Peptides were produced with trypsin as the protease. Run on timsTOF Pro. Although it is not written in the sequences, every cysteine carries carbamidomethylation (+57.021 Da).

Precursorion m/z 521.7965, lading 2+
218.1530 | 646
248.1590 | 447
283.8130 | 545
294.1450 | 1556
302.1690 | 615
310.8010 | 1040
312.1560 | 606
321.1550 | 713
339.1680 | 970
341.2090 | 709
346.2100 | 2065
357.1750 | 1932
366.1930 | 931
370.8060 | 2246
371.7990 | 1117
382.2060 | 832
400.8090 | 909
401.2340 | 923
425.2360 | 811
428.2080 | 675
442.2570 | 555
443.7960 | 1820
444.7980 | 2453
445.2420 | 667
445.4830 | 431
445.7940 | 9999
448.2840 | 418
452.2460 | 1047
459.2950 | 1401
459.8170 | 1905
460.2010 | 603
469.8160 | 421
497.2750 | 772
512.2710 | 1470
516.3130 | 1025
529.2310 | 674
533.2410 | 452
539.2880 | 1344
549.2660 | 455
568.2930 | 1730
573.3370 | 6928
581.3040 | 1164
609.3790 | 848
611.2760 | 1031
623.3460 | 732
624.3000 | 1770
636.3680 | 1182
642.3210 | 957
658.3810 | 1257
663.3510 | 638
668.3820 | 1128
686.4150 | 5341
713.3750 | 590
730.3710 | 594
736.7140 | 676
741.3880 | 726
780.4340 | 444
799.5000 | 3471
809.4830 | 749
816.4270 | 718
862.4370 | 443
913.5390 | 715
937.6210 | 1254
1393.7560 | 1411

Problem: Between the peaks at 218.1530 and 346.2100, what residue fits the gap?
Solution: Delta = 128.0570; match: glutamine (Q) (residue mass 128.0586).

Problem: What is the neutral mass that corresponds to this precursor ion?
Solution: 1041.578 Da, from (m/z − 1.00728) × 2.

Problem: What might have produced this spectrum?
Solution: ENILNLQAK, 0.99

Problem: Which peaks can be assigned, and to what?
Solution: 218.1530 is y2, 339.1680 is b3-H2O, 346.2100 is y3, 357.1750 is b3, 452.2460 is b4-H2O, 459.2950 is y4, 573.3370 is y5, 686.4150 is y6, 799.5000 is y7, 913.5390 is y8